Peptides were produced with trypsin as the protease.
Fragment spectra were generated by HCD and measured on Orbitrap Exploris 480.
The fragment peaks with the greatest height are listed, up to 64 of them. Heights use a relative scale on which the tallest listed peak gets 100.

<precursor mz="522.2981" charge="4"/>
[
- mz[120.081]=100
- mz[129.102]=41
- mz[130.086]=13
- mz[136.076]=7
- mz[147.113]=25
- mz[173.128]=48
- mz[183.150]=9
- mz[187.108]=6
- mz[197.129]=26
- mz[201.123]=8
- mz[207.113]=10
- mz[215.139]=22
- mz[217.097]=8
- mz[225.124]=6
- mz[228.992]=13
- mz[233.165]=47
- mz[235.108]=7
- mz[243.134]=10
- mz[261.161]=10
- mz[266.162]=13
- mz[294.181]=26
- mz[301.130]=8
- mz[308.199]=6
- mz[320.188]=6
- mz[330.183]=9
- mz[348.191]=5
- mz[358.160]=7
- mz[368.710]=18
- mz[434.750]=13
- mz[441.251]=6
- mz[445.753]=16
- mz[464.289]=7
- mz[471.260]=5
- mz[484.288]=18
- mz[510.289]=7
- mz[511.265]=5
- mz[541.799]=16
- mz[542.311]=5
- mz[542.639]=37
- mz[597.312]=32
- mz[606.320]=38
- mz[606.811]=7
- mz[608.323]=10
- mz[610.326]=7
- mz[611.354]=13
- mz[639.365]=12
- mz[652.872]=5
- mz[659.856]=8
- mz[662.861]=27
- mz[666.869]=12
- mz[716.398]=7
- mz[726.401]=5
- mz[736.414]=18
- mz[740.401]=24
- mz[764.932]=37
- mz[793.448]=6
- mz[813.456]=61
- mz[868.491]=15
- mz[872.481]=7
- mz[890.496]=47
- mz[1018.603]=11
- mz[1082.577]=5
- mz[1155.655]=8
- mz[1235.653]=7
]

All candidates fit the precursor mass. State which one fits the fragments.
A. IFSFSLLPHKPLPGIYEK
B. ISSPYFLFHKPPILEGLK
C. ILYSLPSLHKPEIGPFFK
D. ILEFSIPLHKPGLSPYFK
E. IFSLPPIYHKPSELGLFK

E = IFSLPPIYHKPSELGLFK.

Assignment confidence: 99%
Assigned peaks:
120.081  imm(F)
129.102  y1-H2O
130.086  y1-NH3
136.076  imm(Y)
147.113  y1
173.128  int SL-CO
201.123  int SL
207.113  int FS-CO
215.139  int EL-CO
217.097  int FS-H2O
225.124  int EL-H2O
233.165  a2
235.108  int FS
243.134  int EL
261.161  b2
266.162  int HK
294.181  y2
301.130  int YH
308.199  int LPP
330.183  b3-H2O
348.191  b3
445.753  y8^2
464.289  y4
471.260  int PPIY
510.289  y13^3
511.265  int PIYH
542.311  int IYHK
542.639  y14^3
608.323  int PPIYH
639.365  int PIYHK
659.856  y11^2
716.398  y12^2
736.414  int PPIYHK
764.932  y13^2
793.448  y7
813.456  y14^2
872.481  y8-H2O
890.496  y8
1018.603  y9
1155.655  y10